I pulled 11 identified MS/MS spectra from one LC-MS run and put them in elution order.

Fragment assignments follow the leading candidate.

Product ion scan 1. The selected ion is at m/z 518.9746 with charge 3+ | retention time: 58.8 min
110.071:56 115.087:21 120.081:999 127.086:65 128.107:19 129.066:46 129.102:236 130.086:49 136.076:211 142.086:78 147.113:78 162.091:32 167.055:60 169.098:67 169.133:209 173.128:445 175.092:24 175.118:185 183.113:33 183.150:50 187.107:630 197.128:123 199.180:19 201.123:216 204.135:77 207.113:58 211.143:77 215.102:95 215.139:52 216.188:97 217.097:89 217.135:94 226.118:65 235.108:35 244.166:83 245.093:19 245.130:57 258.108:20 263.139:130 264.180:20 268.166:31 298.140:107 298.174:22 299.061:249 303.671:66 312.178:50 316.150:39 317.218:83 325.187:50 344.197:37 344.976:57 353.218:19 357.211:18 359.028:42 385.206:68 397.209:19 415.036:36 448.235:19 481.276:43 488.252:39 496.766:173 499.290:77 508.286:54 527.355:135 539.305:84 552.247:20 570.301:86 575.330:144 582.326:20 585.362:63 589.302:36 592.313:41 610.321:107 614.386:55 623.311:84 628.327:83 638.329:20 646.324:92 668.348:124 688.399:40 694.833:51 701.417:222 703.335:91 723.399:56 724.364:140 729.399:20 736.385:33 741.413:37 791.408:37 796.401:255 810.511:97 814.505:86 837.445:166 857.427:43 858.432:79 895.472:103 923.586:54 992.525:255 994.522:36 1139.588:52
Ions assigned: 147.113 is y1, 204.135 is y2, 317.218 is y3, 527.355 is y5, 264.180 is y5^2, 614.386 is y6, 701.417 is y7, 814.505 is y8, 499.290 is b4, 628.327 is b5, 741.413 is b6, 129.102 is y1-H2O, 130.086 is y1-NH3, 187.107 is y2-NH3, 353.218 is b3-H2O, 481.276 is b4-H2O, 610.321 is b5-H2O, 723.399 is b6-H2O, 215.139 is a2
Possible peptides: {"EIKQEIISSPLIGK": "99%"}
Elemental formula: C70H123N17O22 | Calculated monoisotopic mass: 1553.9029 Da | Error: -0.6 ppm | Bond coverage: 9 of 13 | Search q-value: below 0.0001 | Order taken from the database: E1-Q4, P10-L11

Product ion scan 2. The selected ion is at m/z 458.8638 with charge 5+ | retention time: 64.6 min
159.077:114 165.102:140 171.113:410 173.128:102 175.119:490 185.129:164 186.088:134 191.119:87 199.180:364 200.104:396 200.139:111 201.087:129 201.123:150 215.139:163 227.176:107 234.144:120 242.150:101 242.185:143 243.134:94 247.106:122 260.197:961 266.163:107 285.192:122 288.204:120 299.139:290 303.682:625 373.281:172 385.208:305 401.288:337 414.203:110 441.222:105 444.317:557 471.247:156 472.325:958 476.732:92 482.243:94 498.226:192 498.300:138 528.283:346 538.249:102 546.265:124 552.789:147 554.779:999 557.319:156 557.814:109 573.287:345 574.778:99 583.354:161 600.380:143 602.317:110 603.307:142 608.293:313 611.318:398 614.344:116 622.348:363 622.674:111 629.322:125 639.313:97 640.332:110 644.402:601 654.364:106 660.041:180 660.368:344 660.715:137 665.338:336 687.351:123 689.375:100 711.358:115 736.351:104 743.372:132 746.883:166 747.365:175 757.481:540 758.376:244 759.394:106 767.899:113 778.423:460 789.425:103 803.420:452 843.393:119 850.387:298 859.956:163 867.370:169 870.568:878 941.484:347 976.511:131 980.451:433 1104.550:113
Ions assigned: 260.197 is y2, 373.281 is y3, 444.317 is y4, 644.402 is y6, 757.481 is y7, 870.568 is y8, 622.348 is y16^3, 660.041 is y17^3, 200.104 is b3, 242.185 is y2-H2O, 242.150 is internal AGI, 385.208 is internal IAEA
Possible peptides: {"AAGIINDNRETHKLIAEALLK": "90%"}
Elemental formula: C100H172N30O31 | Calculated monoisotopic mass: 2289.2805 Da | Error: +0.9 ppm | Bond coverage: 9 of 20 | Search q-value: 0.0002 | From protein: ATP-dependent zinc metalloprotease FtsH (ftsH, A0AAX1K1F0) | Protein's organism: Streptococcus mutans | Order taken from the database: A1-G3, N6-K13, A16-E17, L20-K21
Likely also present: SALKDNFQALLR/3 at m/z 459.26, with 159.077 is b2, 175.119 is y1, 288.204 is y2, 401.288 is y3, 472.325 is y4, 600.380 is y5, 629.322 is b6

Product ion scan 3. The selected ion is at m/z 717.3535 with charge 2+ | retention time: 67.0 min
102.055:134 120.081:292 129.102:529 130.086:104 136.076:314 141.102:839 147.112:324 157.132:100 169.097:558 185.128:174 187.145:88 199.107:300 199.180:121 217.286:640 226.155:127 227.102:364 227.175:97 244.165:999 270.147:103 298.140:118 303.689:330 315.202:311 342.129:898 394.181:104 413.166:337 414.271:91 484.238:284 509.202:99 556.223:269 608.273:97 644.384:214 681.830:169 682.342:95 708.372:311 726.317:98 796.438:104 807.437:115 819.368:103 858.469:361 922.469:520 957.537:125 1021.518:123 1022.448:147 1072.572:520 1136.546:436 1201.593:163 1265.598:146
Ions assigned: 147.112 is y1, 244.165 is y2, 315.202 is y3, 414.271 is y4, 708.372 is y6, 807.437 is y7, 922.469 is y8, 1136.546 is y10, 1265.598 is y11, 681.830 is y12^2, 169.097 is b2, 298.140 is b3, 413.166 is b4, 726.317 is b7, 129.102 is y1-H2O, 130.086 is y1-NH3, 226.155 is y2-H2O, 858.469 is y8-CH4SO, 957.537 is y9-CH4SO, 141.102 is a2, 270.147 is a3, 199.107 is internal PE-CO, 227.102 is internal PE, 342.129 is internal PED, 394.181 is internal VFM[+15.9949], 509.202 is internal DVFM[+15.9949], 556.223 is internal PEDVD, 102.055 is immonium E, 120.081 is immonium F
Possible peptides: {"APEDVDVFM[+15.9949]VAPK": "99%"}
Elemental formula: C64H100N14O21S | Calculated monoisotopic mass: 1432.6908 Da | Error: +1.1 ppm | Bond coverage: 11 of 12 | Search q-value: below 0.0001 | From protein: Ketol-acid reductoisomerase (NADP(+)) (ilvC, Q8DW43) | Protein's organism: Streptococcus mutans | Order taken from the database: F8-M9

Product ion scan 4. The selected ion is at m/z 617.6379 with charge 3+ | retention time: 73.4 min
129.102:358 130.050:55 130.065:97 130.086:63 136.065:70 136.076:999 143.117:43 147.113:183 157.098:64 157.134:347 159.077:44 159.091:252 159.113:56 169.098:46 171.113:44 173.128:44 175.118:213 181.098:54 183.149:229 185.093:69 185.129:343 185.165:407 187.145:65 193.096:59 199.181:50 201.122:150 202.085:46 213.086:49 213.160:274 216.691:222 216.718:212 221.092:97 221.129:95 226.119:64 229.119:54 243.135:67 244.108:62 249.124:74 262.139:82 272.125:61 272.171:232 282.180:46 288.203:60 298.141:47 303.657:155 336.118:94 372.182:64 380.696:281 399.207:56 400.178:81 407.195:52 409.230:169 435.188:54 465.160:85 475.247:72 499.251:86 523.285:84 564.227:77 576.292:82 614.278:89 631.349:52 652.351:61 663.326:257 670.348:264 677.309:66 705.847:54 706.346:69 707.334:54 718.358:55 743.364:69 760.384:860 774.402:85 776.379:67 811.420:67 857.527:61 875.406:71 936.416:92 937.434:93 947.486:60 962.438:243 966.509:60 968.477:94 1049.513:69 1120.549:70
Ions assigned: 147.113 is y1, 262.139 is y2, 475.247 is y4, 576.292 is y5, 663.326 is y6, 760.384 is y7, 380.696 is y7^2, 875.406 is y8, 962.438 is y9, 213.160 is b2, 776.379 is b7, 129.102 is y1-H2O, 130.086 is y1-NH3, 743.364 is y7-NH3, 372.182 is y7-NH3^2, 185.165 is a2, 272.125 is internal VDG, 336.118 is internal DGY, 400.178 is internal PSTN, 435.188 is internal VDGY, 465.160 is internal DGYE, 499.251 is internal PSTNV, 614.278 is internal PSTNVD, 136.076 is immonium Y
Possible peptides: {"VIVDGYELSDPSTNVDK": "99%"}
Elemental formula: C80H127N19O31 | Calculated monoisotopic mass: 1849.8945 Da | Error: -1.4 ppm | Bond coverage: 10 of 16 | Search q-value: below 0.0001 | From protein: Amino acid ABC transporter ATP-binding protein (IGS65_004090, A0AAX1K593) | Protein's organism: Streptococcus mutans | Order taken from the database: V1-I2, V3-E7, N14-V15

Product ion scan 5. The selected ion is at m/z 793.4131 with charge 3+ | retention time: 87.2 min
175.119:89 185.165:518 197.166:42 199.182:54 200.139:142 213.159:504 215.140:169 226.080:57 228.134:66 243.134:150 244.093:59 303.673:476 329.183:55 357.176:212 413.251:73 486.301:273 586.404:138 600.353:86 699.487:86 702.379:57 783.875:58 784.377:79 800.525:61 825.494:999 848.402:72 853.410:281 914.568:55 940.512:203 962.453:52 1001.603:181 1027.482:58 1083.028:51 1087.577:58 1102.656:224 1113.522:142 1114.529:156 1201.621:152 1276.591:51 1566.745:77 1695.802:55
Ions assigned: 586.404 is y5, 699.487 is y6, 800.525 is y7, 914.568 is y8, 1001.603 is y9, 1102.656 is y10, 853.410 is b7, 1113.522 is b9, 1276.591 is b10, 1114.529 is b9 isotope
Possible peptides: {"KIFDFSDPYYTSNTLLAVRK": "90%"}
Elemental formula: C111H168N26O32 | Calculated monoisotopic mass: 2377.2318 Da | Error: -6.0 ppm | Bond coverage: 8 of 19 | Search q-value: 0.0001 | From protein: ABC transporter substrate-binding protein/permease (IGS65_004085, A0AAX1K5A2) | Protein's organism: Streptococcus mutans | Order taken from the database: K1-D7, P8-Y9, L16-K20
Likely also present: LVIENLEDSYNFDPKNPTLR/3 at m/z 793.07, with 175.119 is y1, 213.159 is b2, 486.301 is y4, 825.494 is y7, 1566.745 is y13, 1695.802 is y14

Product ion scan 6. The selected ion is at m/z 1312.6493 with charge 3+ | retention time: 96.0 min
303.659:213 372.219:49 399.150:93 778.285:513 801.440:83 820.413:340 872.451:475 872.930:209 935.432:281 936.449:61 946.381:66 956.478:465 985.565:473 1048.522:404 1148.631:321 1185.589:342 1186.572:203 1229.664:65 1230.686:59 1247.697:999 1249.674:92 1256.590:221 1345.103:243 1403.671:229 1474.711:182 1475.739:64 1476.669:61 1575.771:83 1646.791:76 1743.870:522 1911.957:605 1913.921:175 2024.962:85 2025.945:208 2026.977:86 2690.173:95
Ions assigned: 820.413 is y7, 935.432 is y8, 1048.522 is y9, 1185.589 is y10, 1403.671 is y12, 1474.711 is y13, 1575.771 is y14, 1646.791 is y15, 1743.870 is y16, 872.451 is y16^2, 1911.957 is y18, 956.478 is y18^2, 2026.977 is y19, 1345.103 is y25^2, 372.219 is b4, 801.440 is b8, 985.565 is b10, 1148.631 is b11, 1247.697 is b12, 2024.962 is b19, 1230.686 is b12-NH3, 399.150 is internal PADD
Possible peptides: {"KGSVTSIQAIYVPADDYTDPAPATAFAHLDSTTNLER": "90%"}
Elemental formula: C173H267N45O60 | Calculated monoisotopic mass: 3934.9225 Da | Error: +0.9 ppm | Bond coverage: 16 of 36 | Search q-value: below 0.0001 | From protein: ATP synthase subunit beta (atpD, P95789) | Protein's organism: Streptococcus mutans | Order taken from the database: K1-V4, T5-Q8, A9-I10, P13-T18, P20-A21, F26-A27, S31-R37

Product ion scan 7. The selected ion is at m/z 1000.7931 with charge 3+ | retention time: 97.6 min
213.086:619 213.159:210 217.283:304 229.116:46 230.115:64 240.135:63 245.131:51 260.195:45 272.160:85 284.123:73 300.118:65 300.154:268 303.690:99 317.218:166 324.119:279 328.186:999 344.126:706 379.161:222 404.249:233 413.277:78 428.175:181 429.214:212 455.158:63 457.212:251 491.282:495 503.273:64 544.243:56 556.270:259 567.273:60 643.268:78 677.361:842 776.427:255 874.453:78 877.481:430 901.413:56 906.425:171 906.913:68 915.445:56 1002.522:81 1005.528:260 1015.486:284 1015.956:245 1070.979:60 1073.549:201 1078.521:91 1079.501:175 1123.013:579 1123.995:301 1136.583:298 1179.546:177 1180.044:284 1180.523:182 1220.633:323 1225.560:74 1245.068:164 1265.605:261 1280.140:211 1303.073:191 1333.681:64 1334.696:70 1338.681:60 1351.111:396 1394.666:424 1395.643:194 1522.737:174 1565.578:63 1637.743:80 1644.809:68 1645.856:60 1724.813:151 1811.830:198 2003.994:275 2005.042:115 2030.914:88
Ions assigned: 260.195 is y2, 317.218 is y3, 404.249 is y4, 491.282 is y5, 677.361 is y6, 776.427 is y7, 877.481 is y8, 1005.528 is y9, 503.273 is y9^2, 1136.583 is y10, 1265.605 is y11, 1394.666 is y12, 1522.737 is y13, 1724.813 is y15, 1811.830 is y16, 906.425 is y16^2, 1351.111 is y24^2, 300.154 is b3, 272.160 is a3, 300.118 is internal GEP[+15.9949], 328.186 is internal DVL
Possible peptides: {"LGEP[+15.9949]DVLSQSM[+15.9949]SSDKEEMQTVWSSGIK": "90%"}
Elemental formula: C125H202N32O49S2 | Calculated monoisotopic mass: 2999.3740 Da | Error: -5.5 ppm | Bond coverage: 15 of 26 | From protein: DUF3862 domain-containing protein (IGS65_002325, A0AAX1K4N4) | Protein's organism: Streptococcus mutans | Order taken from the database: L1-E3, P4-M11, S13-D14, I26-K27

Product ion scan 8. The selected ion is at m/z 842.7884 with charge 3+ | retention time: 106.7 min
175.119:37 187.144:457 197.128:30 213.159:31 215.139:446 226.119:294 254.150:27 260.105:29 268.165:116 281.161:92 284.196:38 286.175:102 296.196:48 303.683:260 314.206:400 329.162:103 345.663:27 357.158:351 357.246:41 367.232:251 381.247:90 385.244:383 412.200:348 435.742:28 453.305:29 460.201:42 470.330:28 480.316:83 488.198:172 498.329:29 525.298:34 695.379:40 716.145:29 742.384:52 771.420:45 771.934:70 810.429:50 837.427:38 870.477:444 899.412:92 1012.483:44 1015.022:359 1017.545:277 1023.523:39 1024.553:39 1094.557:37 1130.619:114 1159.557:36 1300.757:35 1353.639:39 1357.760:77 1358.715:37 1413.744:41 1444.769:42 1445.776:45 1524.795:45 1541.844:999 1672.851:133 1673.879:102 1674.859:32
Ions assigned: 870.477 is y8, 435.742 is y8^2, 1017.545 is y9, 1130.619 is y10, 1357.760 is y13, 1444.769 is y14, 1541.844 is y15, 771.420 is y15^2, 1015.022 is y20^2, 215.139 is b2, 314.206 is b3, 385.244 is b4, 498.329 is b5, 1524.795 is y15-NH3, 197.128 is b2-H2O, 296.196 is b3-H2O, 367.232 is b4-H2O, 480.316 is b5-H2O, 187.144 is a2, 470.330 is a5, 213.159 is internal IV, 226.119 is internal PGA, 260.105 is internal GAM, 268.165 is internal LPG, 284.196 is internal IVA, 357.158 is internal PGAM, 381.247 is internal VALP, 488.198 is internal PGAMM, 1445.776 is y14 isotope
Possible peptides: {"TIVALPGAMMPSGGLIFPGNLRGEK": "99%"}
Elemental formula: C113H188N30O31S2 | Calculated monoisotopic mass: 2525.3498 Da | Error: -2.6 ppm | Bond coverage: 10 of 24 | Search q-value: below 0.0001 | From protein: DUF4479 and tRNA-binding domain-containing protein (IGS65_008790, A0AAX1K243) | Protein's organism: Streptococcus mutans | Order taken from the database: T1-I2, P6-M10, G13-L15, P18-K25

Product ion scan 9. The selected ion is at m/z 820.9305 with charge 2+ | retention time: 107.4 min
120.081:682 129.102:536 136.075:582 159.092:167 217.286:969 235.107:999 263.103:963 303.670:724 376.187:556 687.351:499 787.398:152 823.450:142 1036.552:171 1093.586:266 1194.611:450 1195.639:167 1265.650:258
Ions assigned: 1036.552 is y10, 1093.586 is y11, 1265.650 is y13, 263.103 is b2, 376.187 is b3, 129.102 is y1-H2O, 235.107 is a2, 120.081 is immonium F, 136.075 is immonium Y
Possible peptides: {"DFLATGDVGYLAASIK": "90%"}
Elemental formula: C75H117N17O24 | Calculated monoisotopic mass: 1639.8457 Da | Error: +0.4 ppm | Bond coverage: 4 of 15 | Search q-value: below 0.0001 | From protein: Elongation factor 4 (lepA, Q8DTF3) | Protein's organism: Streptococcus mutans | Order taken from the database: D1-F2, A4-T5, D7-K16

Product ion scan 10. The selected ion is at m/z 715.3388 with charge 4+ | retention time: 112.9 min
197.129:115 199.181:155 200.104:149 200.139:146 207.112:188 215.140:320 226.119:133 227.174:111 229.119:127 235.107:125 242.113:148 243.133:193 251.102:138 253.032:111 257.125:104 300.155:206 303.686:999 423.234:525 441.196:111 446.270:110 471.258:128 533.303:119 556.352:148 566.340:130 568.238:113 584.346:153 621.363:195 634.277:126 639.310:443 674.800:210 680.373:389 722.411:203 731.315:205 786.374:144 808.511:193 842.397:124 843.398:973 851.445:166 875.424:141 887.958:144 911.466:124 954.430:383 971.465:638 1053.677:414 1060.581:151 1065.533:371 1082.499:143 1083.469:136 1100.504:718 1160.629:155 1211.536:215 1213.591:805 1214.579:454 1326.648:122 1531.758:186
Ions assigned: 423.234 is y3, 639.310 is y5, 786.374 is y6, 843.398 is y7, 971.465 is y8, 1100.504 is y9, 1213.591 is y10, 1326.648 is y11, 242.113 is b3, 954.430 is y8-NH3, 1082.499 is y9-H2O, 1083.469 is y9-NH3, 911.466 is y16-H2O^2
Possible peptides: {"SPGFTDEERAGFTHLLEQGFTDTFR": "90%"}
Elemental formula: C127H184N34O42 | Calculated monoisotopic mass: 2857.3307 Da | Error: -1.6 ppm | Bond coverage: 9 of 24 | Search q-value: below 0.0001 | Order taken from the database: S1-G3, F4-H14, T21-D22, T23-R25
Likely also present: DYLNQADFIDVETPYLTK/3 at m/z 715.69, with 621.363 is y5, 634.277 is b5, 722.411 is y6, 851.445 is y7

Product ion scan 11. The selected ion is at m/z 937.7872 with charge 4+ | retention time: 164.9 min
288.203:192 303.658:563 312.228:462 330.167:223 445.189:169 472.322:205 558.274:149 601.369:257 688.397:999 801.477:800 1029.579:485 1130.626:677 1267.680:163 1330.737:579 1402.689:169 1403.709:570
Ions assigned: 288.203 is y2, 472.322 is y4, 601.369 is y5, 688.397 is y6, 801.477 is y7, 1029.579 is y9, 1130.626 is y10, 1330.737 is y12, 312.228 is b3, 330.167 is internal LDT, 445.189 is internal DTID
Possible peptides: {"LVVLDTIDLPEEKLIDKIEQISITDLISEAIIR": "90%"}
Elemental formula: C169H291N39O55 | Calculated monoisotopic mass: 3747.1173 Da | Error: +0.6 ppm | Bond coverage: 9 of 32 | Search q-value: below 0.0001 | From protein: Ribose-phosphate pyrophosphokinase 1 (prs1, Q8DWM2) | Protein's organism: Streptococcus mutans | Order taken from the database: L1-V3, L4-I21, S22-I23, D25-L26, A30-I31, I32-R33

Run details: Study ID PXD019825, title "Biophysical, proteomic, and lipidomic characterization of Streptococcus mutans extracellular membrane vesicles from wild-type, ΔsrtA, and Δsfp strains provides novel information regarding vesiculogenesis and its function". The sample under study is from Streptococcus mutans serotype C. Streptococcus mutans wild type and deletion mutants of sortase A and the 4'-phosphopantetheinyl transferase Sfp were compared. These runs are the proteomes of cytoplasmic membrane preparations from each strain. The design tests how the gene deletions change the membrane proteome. Enzyme: trypsin. Note that the instrument was Q Exactive HF.